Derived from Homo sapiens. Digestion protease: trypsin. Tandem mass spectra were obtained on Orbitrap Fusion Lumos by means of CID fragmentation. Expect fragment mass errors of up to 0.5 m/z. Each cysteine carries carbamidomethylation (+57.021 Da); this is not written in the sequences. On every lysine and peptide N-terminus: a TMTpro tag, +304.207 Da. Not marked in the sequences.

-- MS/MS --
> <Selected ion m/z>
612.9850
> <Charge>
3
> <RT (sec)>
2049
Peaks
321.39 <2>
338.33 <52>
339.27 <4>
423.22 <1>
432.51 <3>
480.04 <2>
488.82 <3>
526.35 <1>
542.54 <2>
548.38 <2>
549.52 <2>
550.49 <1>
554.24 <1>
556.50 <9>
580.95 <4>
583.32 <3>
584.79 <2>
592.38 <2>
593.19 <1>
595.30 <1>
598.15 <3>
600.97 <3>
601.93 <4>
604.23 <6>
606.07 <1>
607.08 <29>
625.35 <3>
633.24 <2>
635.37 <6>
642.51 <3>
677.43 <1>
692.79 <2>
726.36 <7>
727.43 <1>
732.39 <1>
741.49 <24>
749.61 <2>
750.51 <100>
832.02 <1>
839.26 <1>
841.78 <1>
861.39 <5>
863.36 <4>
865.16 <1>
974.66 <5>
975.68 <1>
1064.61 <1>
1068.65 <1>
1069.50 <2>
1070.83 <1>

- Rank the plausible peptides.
  GTATPELHTATDYR
Match probability: 99%

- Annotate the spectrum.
  750.51 b12 2+, 338.33 y2, 741.49 b12-H2O 2+, 556.50 b8 2+, 726.36 y6, 635.37 b4, 861.39 b6, 974.66 b7, 863.36 y7, 601.93 y10 2+, 488.82 y8 2+, 642.51 b10 2+, 625.35 y5, 432.51 y7 2+, 692.79 b11 2+, 975.68 b7 M+1, 727.43 y6 M+1

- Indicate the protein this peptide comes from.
  A-kinase anchor protein 13 (AKAP13, Q12802), residues 812 to 825.

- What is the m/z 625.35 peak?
  The ion y5 accounts for m/z 625.35: the last 5 residues (ATDYR), charge 1+.